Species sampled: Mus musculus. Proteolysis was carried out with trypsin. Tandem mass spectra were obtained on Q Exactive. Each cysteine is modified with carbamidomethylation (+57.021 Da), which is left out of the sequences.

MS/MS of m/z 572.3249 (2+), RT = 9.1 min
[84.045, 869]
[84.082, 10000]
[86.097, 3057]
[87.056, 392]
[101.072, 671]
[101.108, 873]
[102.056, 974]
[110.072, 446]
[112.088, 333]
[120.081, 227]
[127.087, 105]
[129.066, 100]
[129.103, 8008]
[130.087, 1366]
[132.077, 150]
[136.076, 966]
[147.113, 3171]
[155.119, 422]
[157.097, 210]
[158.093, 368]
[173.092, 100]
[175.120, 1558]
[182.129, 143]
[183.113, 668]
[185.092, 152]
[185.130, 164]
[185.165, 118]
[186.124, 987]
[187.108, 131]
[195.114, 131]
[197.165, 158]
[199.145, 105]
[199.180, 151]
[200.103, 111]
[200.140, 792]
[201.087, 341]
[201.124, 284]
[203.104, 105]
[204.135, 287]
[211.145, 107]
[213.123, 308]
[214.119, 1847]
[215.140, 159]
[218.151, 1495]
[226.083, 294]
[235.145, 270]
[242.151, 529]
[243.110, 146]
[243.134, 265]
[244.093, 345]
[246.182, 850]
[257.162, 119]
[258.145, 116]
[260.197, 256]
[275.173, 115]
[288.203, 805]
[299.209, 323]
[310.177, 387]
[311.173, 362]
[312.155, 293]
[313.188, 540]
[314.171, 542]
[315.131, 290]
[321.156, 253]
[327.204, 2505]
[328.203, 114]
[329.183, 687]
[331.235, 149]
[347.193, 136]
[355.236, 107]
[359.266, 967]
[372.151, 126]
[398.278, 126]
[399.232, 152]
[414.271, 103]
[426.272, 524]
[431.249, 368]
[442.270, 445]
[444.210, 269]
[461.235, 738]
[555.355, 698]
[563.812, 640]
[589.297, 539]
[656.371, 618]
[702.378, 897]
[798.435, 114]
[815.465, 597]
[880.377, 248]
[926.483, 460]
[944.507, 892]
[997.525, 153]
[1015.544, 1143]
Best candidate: KAELLQNEAK
Assignment confidence: 0.99
Alternatives: none in contention
PTMs: none
Formula: C49H86N14O17
Precursor mass error: +5.0 ppm
Matched intensity: 66%
Bond coverage: 9 of 9
Measured neutral mass: 1142.635 Da
Ion assignments: imm(E-H2O) at 84.045, imm(K-NH3) at 84.082, imm(L/I) at 86.097, imm(N) at 87.056, imm(Q) at 101.072, a1 at 101.108, imm(E) at 102.056, y1-H2O at 129.103, y1-NH3 at 130.087, y1 at 147.113, b2-H2O at 182.129, b2-NH3 at 183.113, b2 at 200.140, y2-NH3 at 201.124, y2 at 218.151, b3-H2O at 311.173, b3-NH3 at 312.155, int(AEL) at 314.171, int(NEA) at 315.131, b3 at 329.183, y3 at 347.193, int(LLQ) at 355.236, int(QNE) at 372.151, b7(2+) at 399.232, a4 at 414.271, b4 at 442.270, y4-NH3 at 444.210, y4 at 461.235, b5 at 555.355, precursor-NH3(2+) at 563.812, y5 at 589.297, y6 at 702.378, y7-NH3 at 798.435, y7 at 815.465, y8 at 944.507, b9 at 997.525, y9 at 1015.544